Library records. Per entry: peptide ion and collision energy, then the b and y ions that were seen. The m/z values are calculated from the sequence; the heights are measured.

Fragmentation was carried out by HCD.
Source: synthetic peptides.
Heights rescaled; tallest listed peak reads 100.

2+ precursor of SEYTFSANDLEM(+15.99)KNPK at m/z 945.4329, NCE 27
<peaks>
837.40;100 <y14^2+>,
1262.60;86 <y11>,
755.86;52 <y13^2+>,
1409.67;43 <y12>,
705.34;40 <y12^2+>,
244.17;36 <y2>,
1104.54;36 <y9>,
1175.57;33 <y10>,
481.19;31 <b4>,
1646.70;21 <b14>,
217.08;19 <b2>,
380.15;19 <b3>,
875.47;19 <y7>,
358.21;17 <y3>,
631.81;14 <y11^2+>,
990.49;14 <y8>,
628.26;12 <b5>,
633.34;12 <y5>,
901.92;12 <y15^2+>,
1532.66;10 <b13>
</peaks>

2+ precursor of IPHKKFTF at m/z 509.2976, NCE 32
<peaks>
452.76;100 <y7^2+>,
404.23;56 <y6^2+>,
807.45;21 <y6>,
670.39;18 <y5>,
166.09;11 <y1>,
542.30;10 <y4>,
904.50;10 <y7>,
267.13;8 <y2>,
211.14;6 <b2>,
348.20;3 <b3>,
426.76;2 <b7^2+>,
751.46;1 <b6>
</peaks>

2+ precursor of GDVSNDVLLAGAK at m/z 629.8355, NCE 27
<peaks>
987.55;100 <y10>,
900.51;48 <y9>,
572.38;35 <y6>,
786.47;31 <y8>,
671.45;25 <y7>,
272.12;23 <b3>,
346.21;23 <y4>,
275.17;21 <y3>,
459.29;21 <y5>,
359.16;15 <b4>,
543.81;13 <y11^2+>,
173.06;6 <b2>,
1086.62;5 <y11>,
147.11;4 <y1>,
494.28;4 <y10^2+>,
588.23;4 <b6>,
218.15;3 <y2>,
687.29;3 <b7>,
800.38;3 <b8>,
913.46;2 <b9>,
984.50;2 <b10>,
450.76;1 <y9^2+>,
473.20;1 <b5>
</peaks>

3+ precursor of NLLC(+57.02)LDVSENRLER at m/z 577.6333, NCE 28
<peaks>
752.38;100 <y12^2+>,
695.84;68 <y11^2+>,
615.83;18 <y10^2+>,
228.13;13 <b2>,
501.77;10 <y8^2+>,
559.28;9 <y9^2+>,
341.22;8 <b3>,
175.12;2 <y1>,
808.92;2 <y13^2+>,
344.20;1 <y5^2+>,
452.24;1 <y7^2+>
</peaks>

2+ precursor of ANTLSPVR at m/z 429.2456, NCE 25
<peaks>
458.27;100 <y4>,
672.40;60 <y6>,
571.36;47 <y5>,
186.09;34 <b2>,
371.24;28 <y3>,
287.14;20 <b3>,
175.12;6 <y1>,
786.45;2 <y7>,
400.22;1 <b4>
</peaks>

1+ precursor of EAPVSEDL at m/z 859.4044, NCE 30
<peaks>
659.32;100 <y6>,
247.13;35 <y2>,
298.14;31 <b3>,
463.20;19 <y4>,
201.09;17 <b2>,
397.21;9 <b4>,
484.24;7 <b5>,
132.10;5 <y1>,
562.27;3 <y5>,
730.36;3 <y7>
</peaks>

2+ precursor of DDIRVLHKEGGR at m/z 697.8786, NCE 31
<peaks>
582.85;100 <y10^2+>,
640.37;12 <y11^2+>,
289.16;5 <y3>,
175.12;2 <y1>,
895.51;1 <y8>,
1106.60;1 <b9>
</peaks>

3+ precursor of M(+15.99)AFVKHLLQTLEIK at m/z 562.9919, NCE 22
<peaks>
714.39;100 <b12^2+>,
260.20;87 <y2>,
734.95;80 <y12^2+>,
478.77;54 <b8^2+>,
731.43;41 <y6>,
661.41;36 <y11^2+>,
422.23;33 <b7^2+>,
219.08;32 <b2>,
844.51;23 <y7>,
603.37;22 <y5>,
542.80;20 <b9^2+>,
366.15;18 <b3>,
547.83;17 <y9^2+>,
611.88;17 <y10^2+>,
770.47;17 <y13^2+>,
147.11;15 <y1>,
593.31;10 <b5>,
649.87;10 <b11^2+>,
365.69;8 <b6^2+>,
730.37;6 <b6>,
843.45;6 <b7>,
465.22;5 <b4>,
502.32;5 <y4>,
957.60;4 <y8>,
389.24;3 <y3>,
1094.66;3 <y9>,
1084.60;1 <b9>
</peaks>